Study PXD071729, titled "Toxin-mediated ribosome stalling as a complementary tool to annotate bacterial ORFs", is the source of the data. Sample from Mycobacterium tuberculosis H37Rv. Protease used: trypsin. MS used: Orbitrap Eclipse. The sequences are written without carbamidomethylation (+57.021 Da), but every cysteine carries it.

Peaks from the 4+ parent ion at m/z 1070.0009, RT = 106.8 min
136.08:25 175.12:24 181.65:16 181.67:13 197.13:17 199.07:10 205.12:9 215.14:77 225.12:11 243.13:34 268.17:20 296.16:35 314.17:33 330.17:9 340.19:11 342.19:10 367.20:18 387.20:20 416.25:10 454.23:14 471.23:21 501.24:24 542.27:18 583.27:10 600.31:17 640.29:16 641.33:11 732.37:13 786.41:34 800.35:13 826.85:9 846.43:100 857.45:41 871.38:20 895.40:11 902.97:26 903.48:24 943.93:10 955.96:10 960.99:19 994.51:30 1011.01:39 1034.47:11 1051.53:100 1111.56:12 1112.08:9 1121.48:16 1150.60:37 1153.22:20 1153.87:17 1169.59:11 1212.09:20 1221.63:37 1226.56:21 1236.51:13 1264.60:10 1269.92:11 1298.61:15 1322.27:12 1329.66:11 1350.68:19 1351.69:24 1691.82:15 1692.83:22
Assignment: ELAASEGYPLEHCYAYSDSITDLPMLEAVGHASVVNPDR (fairly high)
Elemental formula: C186H282N48O64S2
Precursor error: +0.4 ppm
Intensity explained: 68%
Bonds covered: 17 of 38
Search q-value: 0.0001
Source protein: Probable phosphatase Rv3661 (Rv3661, P9WGJ1)
Organism: Mycobacterium tuberculosis
Measured neutral mass: 4275.974 Da
Assigned peaks: 136.08 = imm. Y; 175.12 = y1; 215.14 = a2; 225.12 = b2-18; 243.13 = b2; 296.16 = b3-18; 314.17 = b3; 330.17 = int(ITD); 340.19 = int(PLE); 367.20 = b4-18; 387.20 = y3; 454.23 = b5-18; 471.23 = int(PMLE); 501.24 = y4; 542.27 = int(PMLEA); 583.27 = b6-18; 600.31 = y5; 640.29 = b7-18; 786.41 = y7; 846.43 = y16^2; 857.45 = y8; 902.97 = y17^2; 994.51 = y9; 1011.01 = y19^2; 1051.53 = y10; 1150.60 = y11; 1212.09 = y23^2; 1221.63 = y12; 1226.56 = b34^3; 1350.68 = y13; 1351.69 = y13 M+1